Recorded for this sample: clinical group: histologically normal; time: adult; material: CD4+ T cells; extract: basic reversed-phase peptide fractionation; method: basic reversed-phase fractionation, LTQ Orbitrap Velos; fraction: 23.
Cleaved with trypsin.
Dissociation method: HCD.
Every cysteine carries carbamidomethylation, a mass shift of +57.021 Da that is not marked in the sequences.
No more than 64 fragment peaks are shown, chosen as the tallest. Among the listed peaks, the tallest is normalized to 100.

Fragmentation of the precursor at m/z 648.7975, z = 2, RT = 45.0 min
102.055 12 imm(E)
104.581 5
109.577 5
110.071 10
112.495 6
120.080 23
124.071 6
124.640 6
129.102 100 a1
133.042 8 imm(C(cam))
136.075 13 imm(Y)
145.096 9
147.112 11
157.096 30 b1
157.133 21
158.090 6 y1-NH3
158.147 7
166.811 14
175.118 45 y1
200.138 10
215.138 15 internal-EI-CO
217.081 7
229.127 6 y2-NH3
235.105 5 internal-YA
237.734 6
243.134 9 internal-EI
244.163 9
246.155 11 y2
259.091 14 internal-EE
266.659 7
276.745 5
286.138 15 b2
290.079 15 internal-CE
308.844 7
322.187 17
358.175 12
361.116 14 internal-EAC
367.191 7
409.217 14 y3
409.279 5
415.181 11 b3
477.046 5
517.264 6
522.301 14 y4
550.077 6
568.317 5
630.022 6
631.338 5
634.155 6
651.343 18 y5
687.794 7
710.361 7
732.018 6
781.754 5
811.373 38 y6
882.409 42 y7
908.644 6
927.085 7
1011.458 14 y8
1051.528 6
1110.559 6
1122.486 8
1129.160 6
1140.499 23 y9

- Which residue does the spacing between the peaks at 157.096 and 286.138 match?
  The residue matching the gap of 129.042 is glutamate (E), residue mass 129.043.

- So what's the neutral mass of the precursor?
  Evaluating 2 × (m/z − 1.00728) gives 1295.580 Da.

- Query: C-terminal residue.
  Residue: arginine (R).

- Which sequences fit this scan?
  {"(+43.01)-IEEACEIYAR": "secure, 99%"}